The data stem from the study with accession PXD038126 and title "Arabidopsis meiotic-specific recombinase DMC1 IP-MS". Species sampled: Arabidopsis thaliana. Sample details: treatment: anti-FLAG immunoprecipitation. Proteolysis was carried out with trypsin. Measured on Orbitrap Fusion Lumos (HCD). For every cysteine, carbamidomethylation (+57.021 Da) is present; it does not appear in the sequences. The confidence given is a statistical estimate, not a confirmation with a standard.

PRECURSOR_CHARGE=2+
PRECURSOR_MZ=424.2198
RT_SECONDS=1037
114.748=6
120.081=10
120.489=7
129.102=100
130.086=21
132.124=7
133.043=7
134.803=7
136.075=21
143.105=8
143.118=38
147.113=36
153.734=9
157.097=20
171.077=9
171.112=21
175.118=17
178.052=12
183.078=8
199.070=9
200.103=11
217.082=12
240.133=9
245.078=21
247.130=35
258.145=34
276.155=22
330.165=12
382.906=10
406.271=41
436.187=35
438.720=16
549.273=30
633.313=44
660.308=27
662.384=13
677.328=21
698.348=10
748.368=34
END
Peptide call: VAQLCEK [firm]
Modifications: only the fixed ones; Molecular formula: C35H62N10O12S; Bond coverage: 6 of 6; Observed mass: 846.425 Da
Fragment annotation:
* 129.102 = y1-18
* 130.086 = y1-17
* 133.043 = immonium C(cam)
* 143.118 = a2
* 147.113 = y1
* 171.112 = b2
* 200.103 = int. AQ
* 258.145 = y2-18
* 276.155 = y2
* 330.165 = y5-18(2+)
* 436.187 = y3
* 549.273 = y4
* 660.308 = y5-17
* 677.328 = y5
* 748.368 = y6